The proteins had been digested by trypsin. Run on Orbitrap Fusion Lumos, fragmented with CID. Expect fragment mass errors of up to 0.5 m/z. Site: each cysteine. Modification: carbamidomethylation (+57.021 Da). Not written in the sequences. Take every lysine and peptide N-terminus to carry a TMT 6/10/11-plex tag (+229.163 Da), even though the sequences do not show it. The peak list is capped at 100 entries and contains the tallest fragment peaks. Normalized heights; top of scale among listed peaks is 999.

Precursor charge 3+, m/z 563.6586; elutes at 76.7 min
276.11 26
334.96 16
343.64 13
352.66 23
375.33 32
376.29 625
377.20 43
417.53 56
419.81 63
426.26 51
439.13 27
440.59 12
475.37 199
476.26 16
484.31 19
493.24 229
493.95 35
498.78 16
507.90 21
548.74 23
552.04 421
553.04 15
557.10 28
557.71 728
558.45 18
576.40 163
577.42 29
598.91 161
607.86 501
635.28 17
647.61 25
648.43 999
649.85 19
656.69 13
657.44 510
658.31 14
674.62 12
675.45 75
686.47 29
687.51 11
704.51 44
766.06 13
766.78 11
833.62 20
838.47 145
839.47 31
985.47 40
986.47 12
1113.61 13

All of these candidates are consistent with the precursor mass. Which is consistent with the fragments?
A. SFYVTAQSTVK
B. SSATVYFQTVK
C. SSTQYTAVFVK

Option B, SSATVYFQTVK. b and y ions matched: 5 for A, 14 for B and 3 for C.

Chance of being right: 0.99
Ions assigned:
376.29,y1
475.37,y2
576.40,y3
704.51,y4
352.66,y4²⁺
426.26,y5²⁺
507.90,y6²⁺
675.45,b5
838.47,b6
419.81,b6²⁺
985.47,b7
493.24,b7²⁺
657.44,b10²⁺
686.47,y4-H2O
648.43,b10-H2O²⁺
598.91,b9-H2O²⁺ or y8-H2O²⁺
607.86,y8²⁺ or b9²⁺
377.20,y1 isotope
476.26,y2 isotope
577.42,y3 isotope
687.51,y4-H2O isotope
839.47,b6 isotope
986.47,b7 isotope